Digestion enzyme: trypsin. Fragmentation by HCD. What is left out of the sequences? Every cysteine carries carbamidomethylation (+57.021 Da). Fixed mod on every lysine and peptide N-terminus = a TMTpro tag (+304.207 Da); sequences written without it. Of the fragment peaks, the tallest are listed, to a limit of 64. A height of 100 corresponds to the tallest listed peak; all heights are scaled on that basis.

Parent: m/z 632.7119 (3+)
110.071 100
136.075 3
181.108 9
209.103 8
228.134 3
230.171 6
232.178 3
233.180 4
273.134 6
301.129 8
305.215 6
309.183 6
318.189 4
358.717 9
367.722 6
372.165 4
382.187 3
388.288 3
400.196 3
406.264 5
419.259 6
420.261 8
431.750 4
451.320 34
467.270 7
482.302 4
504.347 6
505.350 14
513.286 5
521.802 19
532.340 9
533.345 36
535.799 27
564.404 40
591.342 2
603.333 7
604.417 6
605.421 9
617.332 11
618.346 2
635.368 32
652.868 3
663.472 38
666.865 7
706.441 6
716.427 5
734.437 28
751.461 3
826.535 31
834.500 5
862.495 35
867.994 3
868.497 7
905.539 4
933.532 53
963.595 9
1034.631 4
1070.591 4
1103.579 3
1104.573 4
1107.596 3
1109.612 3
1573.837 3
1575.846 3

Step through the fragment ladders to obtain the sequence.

From precursor m/z 632.7119 and charge 3+, the neutral mass comes to 1895.114 Da.

The y-ion series, read from the C-terminus, with a start of 19.018 (water plus a proton):
y1 451.320: +432.302 = K(+304.21)
y2 564.404: +113.084 = L/I
y3 663.472: +99.068 = V
y4 826.535: +163.063 = Y
y5 963.595: +137.060 = H
y6 1034.631: +71.036 = A
Taking the last y ion from MH+ leaves 861.49 = an unread stretch

b series, reading in from the N-terminus, initial value a proton (1.007):
b1 406.264: +405.257 = T with the terminal +304.21
b3 635.368: +229.104 = possibly Q + T
b4 734.437: +99.069 = V
b5 862.495: +128.058 = Q
b6 933.532: +71.037 = A
b7 1070.591: +137.059 = H

Partial sequence: T[229.104 Da]VQAHYVLK. L is written for L/I.

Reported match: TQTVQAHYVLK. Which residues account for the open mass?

Gap 229.104 -> QT (229.106)
The whole peptide comes to 1895.113 Da, against 1895.114 measured.

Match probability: 99%
Peak labels:
* 110.071 = Imm-H
* 136.075 = Imm-Y
* 181.108 = int AH-CO
* 209.103 = int AH
* 228.134 = int VQ
* 273.134 = int HY-CO
* 301.129 = int HY
* 305.215 = whole tag
* 372.165 = int AHY
* 400.196 = int HYV
* 406.264 = b1
* 451.320 = y1
* 482.302 = y5 2+
* 513.286 = int HYVL
* 535.799 = b7 2+
* 564.404 = y2
* 617.332 = b8 2+
* 618.346 = b3-NH3
* 635.368 = b3
* 663.472 = y3
* 666.865 = b9 2+
* 706.441 = a4
* 716.427 = b4-H2O
* 734.437 = b4
* 826.535 = y4
* 834.500 = a5
* 862.495 = b5
* 905.539 = a6
* 933.532 = b6
* 963.595 = y5
* 1034.631 = y6
* 1070.591 = b7